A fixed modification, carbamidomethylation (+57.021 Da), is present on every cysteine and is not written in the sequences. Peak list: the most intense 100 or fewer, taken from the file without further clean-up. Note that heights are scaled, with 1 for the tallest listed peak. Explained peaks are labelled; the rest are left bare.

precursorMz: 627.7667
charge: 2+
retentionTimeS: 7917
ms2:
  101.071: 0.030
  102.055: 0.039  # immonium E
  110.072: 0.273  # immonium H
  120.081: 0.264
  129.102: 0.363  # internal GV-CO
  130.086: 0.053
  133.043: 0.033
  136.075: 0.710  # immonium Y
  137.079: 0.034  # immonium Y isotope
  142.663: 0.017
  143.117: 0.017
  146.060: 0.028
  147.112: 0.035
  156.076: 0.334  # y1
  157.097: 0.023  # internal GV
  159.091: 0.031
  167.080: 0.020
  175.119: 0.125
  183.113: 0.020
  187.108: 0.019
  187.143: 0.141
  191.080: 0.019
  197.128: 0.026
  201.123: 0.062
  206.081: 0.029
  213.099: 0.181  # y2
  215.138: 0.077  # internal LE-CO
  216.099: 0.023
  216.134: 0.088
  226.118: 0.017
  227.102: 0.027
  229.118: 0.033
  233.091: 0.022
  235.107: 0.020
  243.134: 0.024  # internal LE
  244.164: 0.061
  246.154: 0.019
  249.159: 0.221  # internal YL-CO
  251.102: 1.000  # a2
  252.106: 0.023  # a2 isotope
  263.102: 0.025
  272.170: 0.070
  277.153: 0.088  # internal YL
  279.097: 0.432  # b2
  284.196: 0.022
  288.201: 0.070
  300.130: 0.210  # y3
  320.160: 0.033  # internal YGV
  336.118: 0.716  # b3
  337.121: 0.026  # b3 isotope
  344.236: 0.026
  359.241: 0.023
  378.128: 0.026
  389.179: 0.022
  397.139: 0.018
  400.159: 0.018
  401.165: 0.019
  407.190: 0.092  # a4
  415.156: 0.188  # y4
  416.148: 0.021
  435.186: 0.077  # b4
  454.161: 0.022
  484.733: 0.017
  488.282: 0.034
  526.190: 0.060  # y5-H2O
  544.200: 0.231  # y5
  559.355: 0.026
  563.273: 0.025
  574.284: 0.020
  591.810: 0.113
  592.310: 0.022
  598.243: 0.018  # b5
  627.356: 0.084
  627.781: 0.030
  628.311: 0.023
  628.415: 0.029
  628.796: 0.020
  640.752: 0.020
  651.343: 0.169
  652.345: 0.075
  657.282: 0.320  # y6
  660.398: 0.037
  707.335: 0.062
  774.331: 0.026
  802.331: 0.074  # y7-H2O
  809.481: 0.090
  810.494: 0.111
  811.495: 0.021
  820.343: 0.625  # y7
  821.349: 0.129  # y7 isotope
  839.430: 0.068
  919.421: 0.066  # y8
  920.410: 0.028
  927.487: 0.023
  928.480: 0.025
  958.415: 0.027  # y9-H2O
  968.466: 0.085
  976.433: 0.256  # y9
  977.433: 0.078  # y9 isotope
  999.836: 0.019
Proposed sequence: DYGVYLEDSGH
Probability: 99%
Modified residues: none; Elemental formula: C55H75N13O21; Calculated monoisotopic mass: 1253.5200 Da; Precursor mass error: -1.0 ppm; Bond coverage: 9 of 10; Protein's organism: Homo sapiens; Neutral mass: 1253.519 Da; Stretches of unproven order: D1-Y2

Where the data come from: Sample source (organism): Homo sapiens. Fragmentation = HCD.